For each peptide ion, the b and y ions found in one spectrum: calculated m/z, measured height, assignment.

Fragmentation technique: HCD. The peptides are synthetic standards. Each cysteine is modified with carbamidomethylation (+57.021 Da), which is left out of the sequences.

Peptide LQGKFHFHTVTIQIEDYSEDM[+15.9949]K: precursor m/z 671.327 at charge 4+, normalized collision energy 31
147.113 14.8 y1
242.150 22.5 b2
294.148 19.1 y2
409.175 14.6 y3
498.264 4.1 b8^2+
513.281 12.9 b13^3+
538.218 13.0 y4
548.788 6.4 b9^2+
598.322 17.1 b10^2+
625.250 34.7 y5
648.846 45.0 b11^2+
705.388 46.4 b12^2+
769.417 100.0 b13^2+
788.313 21.2 y6
795.379 10.4 y19^3+
825.959 11.7 b14^2+
903.340 38.7 y7
947.994 8.3 b16^2+
1032.383 24.9 y8
1145.467 6.8 y9

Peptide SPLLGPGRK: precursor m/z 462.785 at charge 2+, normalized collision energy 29
147.113 2.0 y1
185.092 25.9 b2
229.148 0.3 y4^2+
257.658 2.3 y5^2+
298.176 48.4 b3
303.214 0.5 y2
314.200 4.1 y6^2+
360.235 0.4 y3
370.742 7.7 y7^2+
389.732 1.0 b8^2+
411.260 12.1 b4
419.269 23.3 y8^2+
457.288 22.1 y4
468.282 3.7 b5
514.310 100.0 y5
627.394 55.1 y6
740.478 25.7 y7
778.457 0.3 b8
837.531 0.9 y8

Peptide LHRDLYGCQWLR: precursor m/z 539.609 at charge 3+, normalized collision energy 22
175.119 24.6 y1
251.150 16.2 b2
399.716 94.7 b6^2+
410.200 15.1 y6^2+
428.227 61.9 b7^2+
474.282 65.0 y3
508.243 81.6 b8^2+
572.272 100.0 b9^2+
602.341 68.7 y4
665.311 23.3 b10^2+
683.838 58.4 y10^2+
752.367 29.3 y11^2+
798.426 19.6 b6
819.393 82.2 y6

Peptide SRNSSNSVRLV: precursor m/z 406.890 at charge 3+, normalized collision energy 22
118.086 9.8 y1
223.111 3.2 b4^2+
231.170 4.3 y2
243.674 3.8 y4^2+
244.140 3.4 b2
266.627 9.9 b5^2+
287.190 14.7 y5^2+
323.649 12.5 b6^2+
344.211 8.7 y6^2+
358.183 8.4 b3
367.165 19.0 b7^2+
387.271 100.0 y3
387.727 0.8 y7^2+
431.243 0.8 y8^2+
445.215 22.6 b4
486.340 74.3 y4
488.265 0.9 y9^2+
494.750 10.6 b9^2+
532.247 39.4 b5
551.292 13.3 b10^2+
566.315 1.2 y10^2+
573.372 100.0 y5
646.290 23.3 b6
687.415 32.1 y6
733.322 6.1 b7
774.447 2.0 y7

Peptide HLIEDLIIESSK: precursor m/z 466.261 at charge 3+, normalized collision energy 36
147.113 46.4 y1
234.145 38.8 y2
251.150 88.5 b2
321.177 71.6 y3
364.234 33.3 b3
450.219 51.9 y4
493.277 14.2 b4
563.304 82.3 y5
608.304 100.0 b5
676.388 15.0 y6
721.388 44.3 b6

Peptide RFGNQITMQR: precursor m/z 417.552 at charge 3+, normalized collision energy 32
175.119 20.8 y1
181.103 0.6 b3^2+
217.613 0.4 y3^2+
238.124 8.3 b4^2+
268.136 4.9 y4^2+
302.154 2.7 b5^2+
303.178 11.0 y2
304.177 13.5 b2
361.198 12.6 b3
388.708 0.5 y6^2+
409.219 1.7 b7^2+
434.218 22.9 y3
475.241 32.1 b4
535.266 100.0 y4
603.300 52.5 b5
648.350 11.8 y5
716.384 1.9 b6

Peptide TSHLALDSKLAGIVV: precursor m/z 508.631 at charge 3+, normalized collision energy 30
118.086 100.0 y1
217.155 40.3 y2
326.146 40.6 b3
439.230 37.5 b4
477.256 3.0 b9^2+
510.267 33.7 b5
533.798 7.6 b10^2+
569.317 10.5 b11^2+
597.828 54.8 b12^2+
623.351 28.8 b6
654.370 55.1 b13^2+
703.904 10.7 b14^2+
738.378 24.2 b7
825.410 11.9 b8
953.505 6.9 b9
1066.589 4.8 b10
1194.648 9.5 b12
1307.732 4.7 b13

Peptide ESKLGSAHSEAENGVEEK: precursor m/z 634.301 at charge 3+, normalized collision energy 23
147.113 10.7 y1
217.082 4.0 b2
258.145 5.2 b5^2+
276.155 29.4 y2
345.177 10.2 b3
405.198 4.3 y3
405.709 46.7 b8^2+
449.225 19.6 b9^2+
458.261 16.5 b4
513.746 20.0 b10^2+
546.246 12.1 y10^2+
549.265 16.3 b11^2+
561.288 3.6 y5
613.786 13.5 b12^2+
614.776 17.1 y11^2+
650.294 5.3 y12^2+
675.331 17.1 y6
693.810 10.8 y13^2+
722.321 100.0 y14^2+
748.852 10.1 b15^2+
778.863 79.4 y15^2+
804.373 28.6 y7
810.410 5.7 b8
813.374 30.3 b16^2+
842.910 17.4 y16^2+
875.411 26.1 y8
877.895 17.6 b17^2+
1004.453 12.3 y9
1091.485 38.9 y10

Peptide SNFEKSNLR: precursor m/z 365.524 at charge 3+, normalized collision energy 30
175.119 40.6 y1
202.082 23.1 b2
288.203 23.5 y2
309.190 29.3 y5^2+
373.711 9.7 y6^2+
402.246 17.7 y3
447.246 18.9 y7^2+
489.278 100.0 y4
504.267 8.5 y8^2+
617.373 76.3 y5
746.416 27.5 y6